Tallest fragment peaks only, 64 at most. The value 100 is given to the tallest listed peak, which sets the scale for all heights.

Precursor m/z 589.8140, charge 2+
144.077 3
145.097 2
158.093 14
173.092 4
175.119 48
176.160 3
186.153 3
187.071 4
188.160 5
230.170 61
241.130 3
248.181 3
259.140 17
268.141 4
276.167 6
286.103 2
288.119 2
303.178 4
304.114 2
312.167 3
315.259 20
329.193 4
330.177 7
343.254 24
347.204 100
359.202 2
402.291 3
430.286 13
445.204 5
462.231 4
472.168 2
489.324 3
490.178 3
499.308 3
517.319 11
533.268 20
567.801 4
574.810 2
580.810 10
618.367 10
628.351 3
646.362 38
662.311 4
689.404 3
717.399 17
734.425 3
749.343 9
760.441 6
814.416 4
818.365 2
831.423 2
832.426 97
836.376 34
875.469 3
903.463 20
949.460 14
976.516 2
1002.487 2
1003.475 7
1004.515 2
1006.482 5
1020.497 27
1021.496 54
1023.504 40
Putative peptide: [+229.1629]-LSSEADATR
Est. probability: 99%
Also possible: n/a
Modified residues: a TMT 6/10/11-plex tag on the N-terminus
Elemental formula: C45[13C]4H84N13[15N]O19
Theoretical neutral mass: 1177.6142 Da
Explained intensity: 76%
Bonds covered: 8 of 8
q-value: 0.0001
Species: Drosophila melanogaster
Measured neutral mass: 1177.613 Da
Residues whose order the peaks leave open: none
Peaks accounted for: 347.204 -> y3, 832.426 -> b6, 230.170 -> tag ion, 175.119 -> y1, 646.362 -> b4, 836.376 -> y8, 343.254 -> b1, 903.463 -> b7, 315.259 -> a1, 533.268 -> y5, 717.399 -> b5, 259.140 -> y2-NH3, 158.093 -> y1-NH3, 430.286 -> b2, 517.319 -> b3, 580.810 -> prec-H2O^2+, 618.367 -> a4, 749.343 -> y7, 330.177 -> y3-NH3, 276.167 -> y2, 445.204 -> y4-NH3, 187.071 -> int(AD), 462.231 -> y4, 173.092 -> int(AT), 814.416 -> b6-H2O, 662.311 -> y6, 329.193 -> y3-H2O, 489.324 -> a3, 689.404 -> a5, 499.308 -> b3-H2O, 628.351 -> b4-H2O, 402.291 -> a2, 875.469 -> a7, 1004.515 -> b8, 976.516 -> a8, 818.365 -> y8-H2O, 288.119 -> int(SEA), 286.103 -> int(SSE-H2O), 304.114 -> int(SSE), 145.097 -> int(AT-CO)

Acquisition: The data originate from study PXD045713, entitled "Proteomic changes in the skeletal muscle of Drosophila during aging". The sample analysed here came from Drosophila melanogaster. The digestion used trypsin. Instrument used: Orbitrap Fusion. Fragmentation used: HCD.